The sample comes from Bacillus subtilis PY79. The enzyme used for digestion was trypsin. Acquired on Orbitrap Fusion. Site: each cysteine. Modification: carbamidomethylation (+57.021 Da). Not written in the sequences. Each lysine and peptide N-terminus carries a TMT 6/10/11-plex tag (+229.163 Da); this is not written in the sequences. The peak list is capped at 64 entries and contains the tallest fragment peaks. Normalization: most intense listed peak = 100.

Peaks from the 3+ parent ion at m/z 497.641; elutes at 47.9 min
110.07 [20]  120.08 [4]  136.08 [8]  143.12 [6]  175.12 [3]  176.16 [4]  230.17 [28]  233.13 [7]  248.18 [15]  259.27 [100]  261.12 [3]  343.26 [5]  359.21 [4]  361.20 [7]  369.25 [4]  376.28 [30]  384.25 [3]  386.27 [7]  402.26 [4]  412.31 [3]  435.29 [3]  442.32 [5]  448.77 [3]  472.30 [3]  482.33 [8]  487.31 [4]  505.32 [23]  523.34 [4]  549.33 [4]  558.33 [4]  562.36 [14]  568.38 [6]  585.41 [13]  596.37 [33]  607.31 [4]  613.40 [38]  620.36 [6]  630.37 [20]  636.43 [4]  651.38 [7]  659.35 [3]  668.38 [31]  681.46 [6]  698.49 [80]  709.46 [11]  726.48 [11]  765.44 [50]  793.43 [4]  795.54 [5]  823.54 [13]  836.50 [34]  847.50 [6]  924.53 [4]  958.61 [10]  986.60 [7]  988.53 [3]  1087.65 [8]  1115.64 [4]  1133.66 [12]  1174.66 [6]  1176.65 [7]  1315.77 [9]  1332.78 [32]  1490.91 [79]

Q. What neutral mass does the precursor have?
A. Multiplying (m/z − 1.00728) by 3 gives a neutral mass of 1489.901 Da.

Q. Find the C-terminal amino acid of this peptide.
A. Lysine [K].

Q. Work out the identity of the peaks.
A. y1 +K (376.28) | y2 +E (505.32) | y3 +Y (668.38) | y4 +P (765.44) | b1 +R (386.27) | b3 +IN (613.40) | b4 +I (726.48) | b5 +P (823.54) | b6 +Y (986.60) | b7 +E (1115.64) | b7^2 (558.33) | y2-18 (487.31) | y7-18 (1087.65) | b2-17 (482.33) | b3-17 (596.37) | b4-17 (709.46) | b7-18^2 (549.33) | a3 (585.41) | a4 (698.49) | a5 (795.54) | a6 (958.61) | precursor (1490.91) | immonium Y (136.08) | cleaved tag (230.17)

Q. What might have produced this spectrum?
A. RINIPYEK
How sure: confident, 99%

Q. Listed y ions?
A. y1, y2, y3 and y4.